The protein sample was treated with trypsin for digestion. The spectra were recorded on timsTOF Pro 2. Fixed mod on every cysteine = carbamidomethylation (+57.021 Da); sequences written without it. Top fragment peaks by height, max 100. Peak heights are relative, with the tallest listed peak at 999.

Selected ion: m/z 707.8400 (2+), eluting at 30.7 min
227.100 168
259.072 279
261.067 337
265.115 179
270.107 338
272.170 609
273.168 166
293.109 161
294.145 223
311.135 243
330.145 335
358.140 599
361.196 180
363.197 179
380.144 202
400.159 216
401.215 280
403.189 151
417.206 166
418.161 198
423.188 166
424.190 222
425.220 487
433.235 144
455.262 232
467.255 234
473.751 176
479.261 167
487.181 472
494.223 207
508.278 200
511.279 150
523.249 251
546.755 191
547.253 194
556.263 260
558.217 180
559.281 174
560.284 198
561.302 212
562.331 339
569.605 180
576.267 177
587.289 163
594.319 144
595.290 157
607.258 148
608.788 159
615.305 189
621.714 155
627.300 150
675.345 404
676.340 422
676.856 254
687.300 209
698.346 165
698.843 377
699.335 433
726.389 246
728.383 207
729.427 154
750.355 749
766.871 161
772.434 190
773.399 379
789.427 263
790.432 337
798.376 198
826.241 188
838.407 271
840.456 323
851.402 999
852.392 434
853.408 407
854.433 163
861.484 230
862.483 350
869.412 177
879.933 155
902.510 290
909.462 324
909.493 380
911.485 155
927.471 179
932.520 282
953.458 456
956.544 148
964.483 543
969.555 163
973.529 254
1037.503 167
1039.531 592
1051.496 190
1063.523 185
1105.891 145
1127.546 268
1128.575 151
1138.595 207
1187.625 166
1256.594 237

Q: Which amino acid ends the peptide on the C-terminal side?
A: That is arginine (R).

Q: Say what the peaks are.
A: 272.17 y(2) +PR; 401.22 y(3) +E; 587.29 y(4) +W; 750.36 y(5) +Y; 851.40 y(6) +T; 964.48 y(7) +L; 1127.55 y(8) +Y; 1256.59 y(9) +E; 417.21 y(6)-H2O²⁺; 270.11 b(3)-H2O; 380.14 int. SEY

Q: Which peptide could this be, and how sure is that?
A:
1. ASEYLTYWEPR: 99%